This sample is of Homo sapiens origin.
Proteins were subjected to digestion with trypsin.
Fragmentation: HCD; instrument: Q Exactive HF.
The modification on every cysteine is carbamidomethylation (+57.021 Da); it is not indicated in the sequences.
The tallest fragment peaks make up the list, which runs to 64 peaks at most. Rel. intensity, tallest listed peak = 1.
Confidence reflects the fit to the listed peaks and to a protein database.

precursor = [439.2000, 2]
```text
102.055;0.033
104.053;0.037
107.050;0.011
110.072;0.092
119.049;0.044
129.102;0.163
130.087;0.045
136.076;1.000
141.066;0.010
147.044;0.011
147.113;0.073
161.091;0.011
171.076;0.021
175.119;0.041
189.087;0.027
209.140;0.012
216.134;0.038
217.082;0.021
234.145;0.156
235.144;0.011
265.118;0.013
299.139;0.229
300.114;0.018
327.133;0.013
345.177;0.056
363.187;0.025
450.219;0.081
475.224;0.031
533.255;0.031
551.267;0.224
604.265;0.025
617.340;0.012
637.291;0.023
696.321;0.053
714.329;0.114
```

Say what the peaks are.
y1 +K (147.113), y2 +S (234.145), y3 +E (363.187), y4 +S (450.219), y5 +T (551.267), y6 +Y (714.329), b2 +YY (327.133), y1-H2O (129.102), y1-NH3 (130.087), y2-H2O (216.134), y3-H2O (345.177), y5-H2O (533.255), y6-H2O (696.321), a2 (299.139), internal-TS-CO (161.091), internal-TS-H2O (171.076), internal-TS (189.087), internal-SE (217.082), internal-YT (265.118), imm. E (102.055), imm. Y (136.076)

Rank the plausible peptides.
1) YYTSESK - 99%

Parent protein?
Cytochrome b5 type B (CYB5B, O43169), residues 142 to 148.